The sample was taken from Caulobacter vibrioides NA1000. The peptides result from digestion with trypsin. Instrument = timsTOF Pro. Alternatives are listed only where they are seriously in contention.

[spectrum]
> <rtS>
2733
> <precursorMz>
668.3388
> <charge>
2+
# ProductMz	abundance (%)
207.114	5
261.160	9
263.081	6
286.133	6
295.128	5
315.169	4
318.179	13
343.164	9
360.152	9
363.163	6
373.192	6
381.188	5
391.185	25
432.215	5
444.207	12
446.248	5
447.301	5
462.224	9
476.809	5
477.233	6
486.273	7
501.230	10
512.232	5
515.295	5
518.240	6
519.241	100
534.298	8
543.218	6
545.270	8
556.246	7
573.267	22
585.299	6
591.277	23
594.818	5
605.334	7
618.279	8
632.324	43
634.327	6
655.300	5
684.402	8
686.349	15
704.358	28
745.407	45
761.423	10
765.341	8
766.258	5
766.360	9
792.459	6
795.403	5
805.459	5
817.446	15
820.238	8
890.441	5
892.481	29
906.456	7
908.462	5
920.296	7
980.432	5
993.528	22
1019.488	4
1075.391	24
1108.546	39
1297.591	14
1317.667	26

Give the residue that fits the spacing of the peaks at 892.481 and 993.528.
Gap: 101.047 | Match: threonine (T) | Residue mass: 101.048

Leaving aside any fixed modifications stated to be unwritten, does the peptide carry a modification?
No reportable modification.

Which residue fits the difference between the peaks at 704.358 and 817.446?
The interval measures 113.088 and matches leucine or isoleucine (L/I), residue mass 113.084.

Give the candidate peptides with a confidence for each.
GGLDTFLLGAKDE
ID confidence: 99%

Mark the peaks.
261.16 [internal FL], 315.17 [a4], 343.16 [b4], 391.19 [y3], 444.21 [b5], 462.22 [y4], 477.23 [internal LDTF], 501.23 [y5-18], 519.24 [y5], 573.27 [b6-18], 591.28 [b6], 594.82 [b12^2], 632.32 [y6], 686.35 [b7-18], 704.36 [b7], 745.41 [y7], 817.45 [b8], 892.48 [y8], 993.53 [y9], 1108.55 [y10]

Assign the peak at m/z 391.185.
Peak at m/z 391.185, assigned y3: the last 3 residues (KDE), charge 1+.